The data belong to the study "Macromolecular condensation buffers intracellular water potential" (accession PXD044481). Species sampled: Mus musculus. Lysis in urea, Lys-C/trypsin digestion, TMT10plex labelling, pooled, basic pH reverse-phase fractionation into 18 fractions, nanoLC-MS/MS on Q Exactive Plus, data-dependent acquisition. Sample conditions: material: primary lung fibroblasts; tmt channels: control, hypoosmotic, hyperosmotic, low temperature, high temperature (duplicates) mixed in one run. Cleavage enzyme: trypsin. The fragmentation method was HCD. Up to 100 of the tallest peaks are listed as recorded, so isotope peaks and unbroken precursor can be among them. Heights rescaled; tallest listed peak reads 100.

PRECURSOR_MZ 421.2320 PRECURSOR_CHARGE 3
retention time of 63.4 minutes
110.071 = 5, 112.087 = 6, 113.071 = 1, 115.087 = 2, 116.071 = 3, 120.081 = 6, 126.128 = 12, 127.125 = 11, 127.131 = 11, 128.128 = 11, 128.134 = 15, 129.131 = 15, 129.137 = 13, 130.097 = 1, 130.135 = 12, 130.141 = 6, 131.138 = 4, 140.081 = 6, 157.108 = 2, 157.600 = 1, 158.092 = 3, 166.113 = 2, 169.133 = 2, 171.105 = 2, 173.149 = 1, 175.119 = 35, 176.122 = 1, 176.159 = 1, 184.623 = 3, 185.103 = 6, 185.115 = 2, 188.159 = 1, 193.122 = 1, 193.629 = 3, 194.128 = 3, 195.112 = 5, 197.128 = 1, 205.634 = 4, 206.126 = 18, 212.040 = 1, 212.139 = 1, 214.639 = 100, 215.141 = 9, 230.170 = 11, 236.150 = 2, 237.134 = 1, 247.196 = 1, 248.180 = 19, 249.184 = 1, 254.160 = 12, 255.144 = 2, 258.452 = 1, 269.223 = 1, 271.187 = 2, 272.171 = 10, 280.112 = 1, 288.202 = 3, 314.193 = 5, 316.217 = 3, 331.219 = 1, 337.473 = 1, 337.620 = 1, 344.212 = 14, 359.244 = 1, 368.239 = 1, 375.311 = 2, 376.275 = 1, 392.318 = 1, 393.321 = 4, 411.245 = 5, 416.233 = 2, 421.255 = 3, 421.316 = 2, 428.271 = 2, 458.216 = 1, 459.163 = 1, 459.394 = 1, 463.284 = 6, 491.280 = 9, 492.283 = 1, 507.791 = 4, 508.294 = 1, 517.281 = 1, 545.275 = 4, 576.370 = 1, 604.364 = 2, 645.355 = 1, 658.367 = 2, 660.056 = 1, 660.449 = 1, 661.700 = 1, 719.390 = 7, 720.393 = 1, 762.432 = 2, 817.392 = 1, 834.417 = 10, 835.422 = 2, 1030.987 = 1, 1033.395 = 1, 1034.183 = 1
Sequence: (+229.16)-NFLDDPRR, high, 99%
Molecular formula: C52[13C]4H89N16[15N]O16 | Matched intensity: 73% | Bond coverage: 7 of 7 | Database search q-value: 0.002 | From protein: Coiled-coil domain-containing protein 9 (Ccdc9, Q8VC31) | Residues whose order the peaks leave open: none
Identified fragments:
| m/z | ion |
|---|---|
| 112.087 | imm(R-NH3) |
| 120.081 | imm(F) |
| 126.128 | reporter |
| 127.125 | reporter |
| 127.131 | reporter |
| 128.128 | reporter |
| 128.134 | reporter |
| 129.131 | reporter |
| 129.137 | reporter |
| 130.135 | reporter |
| 130.141 | reporter |
| 131.138 | reporter |
| 157.108 | y1-H2O |
| 157.600 | y2-NH3²⁺ |
| 158.092 | y1-NH3 |
| 166.113 | y2²⁺ |
| 175.119 | y1 |
| 176.122 | y1 M+1 |
| 206.126 | y3-NH3²⁺ |
| 214.639 | y3²⁺ |
| 215.141 | y3²⁺ M+1 |
| 230.170 | tag ion |
| 254.160 | int PR |
| 314.193 | y2-NH3 |
| 316.217 | a1 |
| 331.219 | y2 |
| 344.212 | b1 |
| 411.245 | y3-NH3 |
| 428.271 | y3 |
| 463.284 | a2 |
| 491.280 | b2 |
| 492.283 | b2 M+1 |
| 576.370 | a3 |
| 604.364 | b3 |
| 719.390 | b4 |
| 720.393 | b4 M+1 |
| 817.392 | b5-NH3 |
| 834.417 | b5 |
| 835.422 | b5 M+1 |